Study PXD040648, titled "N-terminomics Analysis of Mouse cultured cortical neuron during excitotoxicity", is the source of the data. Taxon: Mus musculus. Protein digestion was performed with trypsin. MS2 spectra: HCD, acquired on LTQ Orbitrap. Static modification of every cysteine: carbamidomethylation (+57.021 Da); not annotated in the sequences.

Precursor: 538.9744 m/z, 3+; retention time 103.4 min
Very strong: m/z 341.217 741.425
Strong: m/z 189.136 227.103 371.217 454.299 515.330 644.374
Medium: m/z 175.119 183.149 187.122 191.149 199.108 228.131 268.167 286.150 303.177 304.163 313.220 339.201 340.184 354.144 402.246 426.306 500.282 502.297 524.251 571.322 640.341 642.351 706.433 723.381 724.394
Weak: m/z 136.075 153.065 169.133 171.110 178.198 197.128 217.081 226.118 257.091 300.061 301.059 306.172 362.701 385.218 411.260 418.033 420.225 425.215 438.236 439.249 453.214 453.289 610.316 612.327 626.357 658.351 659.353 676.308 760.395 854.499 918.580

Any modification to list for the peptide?
Yes, the following: a deuterated dimethyl label on the N-terminus.

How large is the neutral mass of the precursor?
In daltons, 1613.901, from (m/z − 1.00728) × 3.

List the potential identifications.
(me2+4)-WSPVASTLPELVQR
How sure: 90%
Close rivals: none

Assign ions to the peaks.
internal-PV-28	169.133
y1	175.119
a1	191.149
internal-PV	197.128
internal-PE-28	199.108
internal-PE	227.103
internal-PVA	268.167
y2-17	286.150
y2	303.177
b2	306.172
internal-LPE	340.184
internal-LVQ	341.217
y6-17(2+)	362.701
y6(2+)	371.217
b3-18	385.218
y3	402.246
b4	502.297
y4	515.330
y5-18	626.357
b6-18	642.351
y5	644.374
y6-17	724.394
y6	741.425
y7	854.499

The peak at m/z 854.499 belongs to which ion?
For m/z 854.499, the assignment is y7: the last 7 residues (LPELVQR), charge 1+.

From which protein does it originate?
Dynactin subunit 2 (Dctn2, Q99KJ8), residues 320 to 333.